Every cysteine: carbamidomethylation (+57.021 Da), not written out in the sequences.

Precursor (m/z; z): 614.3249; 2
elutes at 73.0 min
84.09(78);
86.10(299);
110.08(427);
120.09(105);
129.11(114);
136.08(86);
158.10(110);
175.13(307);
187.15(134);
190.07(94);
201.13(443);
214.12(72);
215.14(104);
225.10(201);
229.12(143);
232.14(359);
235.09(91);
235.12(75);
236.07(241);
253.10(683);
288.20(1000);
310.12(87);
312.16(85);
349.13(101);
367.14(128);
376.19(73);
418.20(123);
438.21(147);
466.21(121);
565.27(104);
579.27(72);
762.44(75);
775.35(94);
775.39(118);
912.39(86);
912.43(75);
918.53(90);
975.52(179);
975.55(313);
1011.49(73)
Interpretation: DHGGVVFIDLR, almost certain
Modified residues: none | Precursor mass error: -4.5 ppm | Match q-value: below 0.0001 | Source protein: Aspartate--tRNA(Asp/Asn) ligase (aspS, P56459) | Protein's organism: Helicobacter pylori | Observed mass: 1226.635 Da
Peak assignments:
  175.13 y_1
  288.20 y_2
  762.44 y_6
  918.53 y_8
  975.55 y_9
  253.10 b_2
  310.12 b_3
  367.14 b_4
  466.21 b_5
  565.27 b_6
  235.09 b_2-H2O
  349.13 b_4-H2O
  225.10 a_2
  438.21 a_5
  214.12 int(GGV)
  229.12 int(ID)
  376.19 int(FID)

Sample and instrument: Recorded for this sample: organism: Helicobacter pylori. Enzymatic digestion was performed using trypsin.